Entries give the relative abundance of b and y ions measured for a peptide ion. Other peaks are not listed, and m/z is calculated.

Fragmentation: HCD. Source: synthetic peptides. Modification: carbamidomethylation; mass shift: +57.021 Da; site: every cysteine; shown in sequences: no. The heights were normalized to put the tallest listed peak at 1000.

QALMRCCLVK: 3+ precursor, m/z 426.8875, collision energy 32
'147.113': 1000 y1 / '483.738': 983 y7²⁺
'540.280': 454 y8²⁺ / '418.217': 404 y6²⁺
'246.181': 253 y2 / '575.798': 167 y9²⁺
'380.683': 121 b6²⁺ / '679.327': 68 y5
'566.775': 64 b9²⁺ / '519.296': 53 y4
'359.265': 41 y3 / '200.103': 31 b2
'760.359': 23 b6 / '966.468': 21 y7
'460.699': 17 b7²⁺ / '313.187': 16 b3

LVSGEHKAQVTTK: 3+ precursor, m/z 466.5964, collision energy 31
'593.315': 1000 y11²⁺ / '642.849': 260 y12²⁺
'456.767': 106 y8²⁺ / '213.160': 101 b2
'647.372': 87 y6 / '549.799': 77 y10²⁺
'775.467': 56 y7 / '147.113': 51 y1
'248.160': 40 y2 / '349.208': 38 y3

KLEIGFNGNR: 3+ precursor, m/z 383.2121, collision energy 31
'460.226': 1000 y4 / '346.183': 725 y3
'175.119': 466 y1 / '541.334': 429 b5
'371.229': 350 b3 / '484.313': 146 b4
'607.295': 118 y5 / '289.162': 57 y2
'664.316': 55 y6 / '242.186': 50 b2
'688.403': 46 b6

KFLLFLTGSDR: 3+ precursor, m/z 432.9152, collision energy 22
'535.247': 1000 y5 / '649.407': 850 b5
'434.199': 742 y4 / '762.491': 355 b6
'268.127': 293 y5²⁺ / '502.339': 216 b4
'648.331': 115 y6 / '377.178': 110 y3
'432.273': 83 b7²⁺ / '324.669': 55 y6²⁺
'175.119': 46 y1 / '381.749': 26 b6²⁺
'389.255': 25 b3 / '290.146': 19 y2
'217.603': 19 y4²⁺ / '276.171': 19 b2
'325.207': 7 b5²⁺ / '863.539': 6 b7

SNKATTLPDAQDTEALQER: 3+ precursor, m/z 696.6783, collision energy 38
'616.341': 1000 y5 / '961.458': 810 y8
'846.432': 792 y7 / '745.384': 591 y6
'545.304': 488 y4 / '432.220': 429 y3
'175.119': 412 y1 / '716.394': 357 b7
'304.162': 204 y2 / '401.214': 203 b4
'1089.517': 196 y9 / '603.310': 144 b6
'502.262': 131 b5 / '1160.554': 124 y10
'330.177': 116 b3 / '1275.581': 106 y11
'202.082': 78 b2 / '928.473': 73 b9
'686.821': 60 y12²⁺ / '1372.634': 54 y12
'999.511': 37 b10 / '464.740': 11 b9²⁺
'273.156': 8 y4²⁺

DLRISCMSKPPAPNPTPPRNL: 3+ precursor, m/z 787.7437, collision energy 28
'635.849': 1000 y12²⁺ / '1091.534': 360 b9
'1005.548': 332 y9 / '678.842': 288 b12²⁺
'794.452': 278 y7 / '594.797': 175 b10²⁺
'596.352': 150 y5 / '784.390': 119 b14²⁺
'963.439': 110 b8 / '503.277': 107 y9²⁺
'1173.637': 100 y11 / '1270.690': 70 y12
'1076.585': 64 y10 / '876.407': 61 b7
'883.440': 57 b16²⁺ / '908.495': 53 y8
'1356.676': 47 b12 / '727.368': 36 b13²⁺
'385.219': 33 b3 / '745.366': 30 b6
'699.896': 30 y13²⁺ / '932.464': 28 y17²⁺
'697.399': 28 y6 / '397.730': 26 y7²⁺
'643.323': 25 b11²⁺ / '499.299': 24 y4
'229.118': 21 b2 / '1188.586': 19 b10
'298.679': 14 y5²⁺ / '132.102': 12 y1

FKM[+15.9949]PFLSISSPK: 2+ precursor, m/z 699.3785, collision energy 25
'975.551': 1000 y9 / '276.171': 578 b2
'1122.586': 433 y10 / '423.206': 327 b3
'561.797': 216 y10²⁺ / '625.844': 109 y11²⁺
'244.166': 74 y2 / '618.346': 69 y6
'1154.591': 42 b10 / '731.430': 34 y7
'331.198': 25 y3 / '878.498': 15 y8
'780.411': 13 b6 / '418.230': 13 y4
'147.113': 13 y1 / '980.527': 12 b8
'867.443': 9 b7 / '531.314': 9 y5

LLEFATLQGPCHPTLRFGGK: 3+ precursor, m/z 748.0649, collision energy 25
'1008.510': 1000 y18²⁺ / '943.988': 661 y17²⁺
'227.175': 617 b2 / '870.454': 563 y16²⁺
'834.936': 514 y15²⁺ / '663.840': 402 y12²⁺
'727.870': 223 y13²⁺ / '356.218': 218 b3
'635.330': 211 y11²⁺ / '784.412': 161 y14²⁺
'1065.052': 152 y19²⁺ / '147.113': 87 y1
'875.510': 77 y8 / '261.156': 74 y3
'503.286': 64 b4 / '574.324': 52 b5